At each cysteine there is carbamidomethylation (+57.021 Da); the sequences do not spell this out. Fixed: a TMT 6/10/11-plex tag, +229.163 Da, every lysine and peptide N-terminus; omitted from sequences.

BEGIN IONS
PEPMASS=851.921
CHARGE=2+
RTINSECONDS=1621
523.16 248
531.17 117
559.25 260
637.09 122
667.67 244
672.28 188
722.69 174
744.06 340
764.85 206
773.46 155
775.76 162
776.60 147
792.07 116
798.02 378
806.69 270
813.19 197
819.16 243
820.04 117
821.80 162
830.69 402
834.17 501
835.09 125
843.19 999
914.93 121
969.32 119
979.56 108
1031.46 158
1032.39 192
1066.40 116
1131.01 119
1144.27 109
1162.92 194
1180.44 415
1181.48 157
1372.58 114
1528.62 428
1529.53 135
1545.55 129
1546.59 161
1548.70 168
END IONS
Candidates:
#1 TNNIFCSNPNHR: 0.99
Modified residues: only the fixed ones; Calculated monoisotopic mass: 1701.8208 Da; Explained intensity: 42%; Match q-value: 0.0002; Neutral mass: 1701.827 Da; Order not shown by the fragments: F5-S7, P9-H11
Peak assignments:
* 523.16 = y4
* 531.17 = a3
* 559.25 = b3
* 637.09 = y5
* 672.28 = b4
* 764.85 = b11^2
* 843.19 = prec-H2O^2
* 1031.46 = y8
* 1066.40 = b7
* 1180.44 = b8
* 1181.48 = b8 13C
* 1372.58 = y11
* 1528.62 = b11
* 1529.53 = b11 13C

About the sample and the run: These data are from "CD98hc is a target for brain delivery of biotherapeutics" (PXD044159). The sample is from Homo sapiens. For digestion, trypsin was used. Instrument used: Orbitrap Fusion. Fragmentation used: CID. Expect fragment mass errors of up to 0.5 m/z.